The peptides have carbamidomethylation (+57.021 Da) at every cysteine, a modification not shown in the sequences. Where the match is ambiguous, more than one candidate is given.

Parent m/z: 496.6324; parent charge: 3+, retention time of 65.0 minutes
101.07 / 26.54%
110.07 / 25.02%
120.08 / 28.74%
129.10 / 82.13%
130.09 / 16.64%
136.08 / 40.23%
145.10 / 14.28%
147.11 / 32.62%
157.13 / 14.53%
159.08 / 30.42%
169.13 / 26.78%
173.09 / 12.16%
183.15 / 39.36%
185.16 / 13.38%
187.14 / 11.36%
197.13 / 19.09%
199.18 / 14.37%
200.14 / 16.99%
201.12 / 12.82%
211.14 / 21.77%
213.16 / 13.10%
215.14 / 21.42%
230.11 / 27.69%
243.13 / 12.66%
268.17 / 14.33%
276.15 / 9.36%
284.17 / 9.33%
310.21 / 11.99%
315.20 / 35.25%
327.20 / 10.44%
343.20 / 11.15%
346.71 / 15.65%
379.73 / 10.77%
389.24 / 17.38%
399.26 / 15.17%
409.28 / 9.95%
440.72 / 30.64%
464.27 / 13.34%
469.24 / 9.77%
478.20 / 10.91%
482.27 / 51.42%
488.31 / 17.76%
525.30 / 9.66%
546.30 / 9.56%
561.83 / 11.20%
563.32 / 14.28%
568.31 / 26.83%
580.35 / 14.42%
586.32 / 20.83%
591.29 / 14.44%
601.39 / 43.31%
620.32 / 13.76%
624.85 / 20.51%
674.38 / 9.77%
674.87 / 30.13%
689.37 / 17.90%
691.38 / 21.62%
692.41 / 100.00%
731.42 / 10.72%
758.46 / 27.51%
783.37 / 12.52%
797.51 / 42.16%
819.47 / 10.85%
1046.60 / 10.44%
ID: AKLSYQPVIVLEK
Confidence: 99%
PTMs: none | Calculated monoisotopic mass: 1486.8759 Da | Precursor mass error: -0.4 ppm | Bond coverage: 8 of 12 | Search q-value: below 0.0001 | Residues the ladder does not order: A1-K2, L3-Y5, P7-V8
Assignments: 147.11 is y1+, 276.15 is y2+, 389.24 is y3+, 488.31 is y4+, 601.39 is y5+, 797.51 is y7+, 399.26 is y7++, 200.14 is b2+, 563.32 is b5+, 691.38 is b6+, 129.10 is y1-H2O+, 130.09 is y1-NH3+, 310.21 is int PVI, 409.28 is int PVIV, 101.07 is immonium Q, 136.08 is immonium Y

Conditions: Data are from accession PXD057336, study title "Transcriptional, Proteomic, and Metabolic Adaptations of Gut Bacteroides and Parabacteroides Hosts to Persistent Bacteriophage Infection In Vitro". The study asks how gut Bacteroides and Parabacteroides hosts adapt to persistent phage infection (crAss-like and other phages), allowing phage and host to coexist. Four phage-host pairs were serially co-cultured with phage, or without phage as controls, for 5 days in FAB medium, with 4 biological replicates each. Cell pellets and culture supernatants were collected at mid-log phase on day 5 for proteomics. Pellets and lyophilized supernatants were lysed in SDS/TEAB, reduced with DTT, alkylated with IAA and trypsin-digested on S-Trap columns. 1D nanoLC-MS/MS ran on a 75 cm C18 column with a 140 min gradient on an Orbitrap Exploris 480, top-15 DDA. Proteins were digested with trypsin. The instrument was Orbitrap Exploris 480, and the fragmentation method was HCD.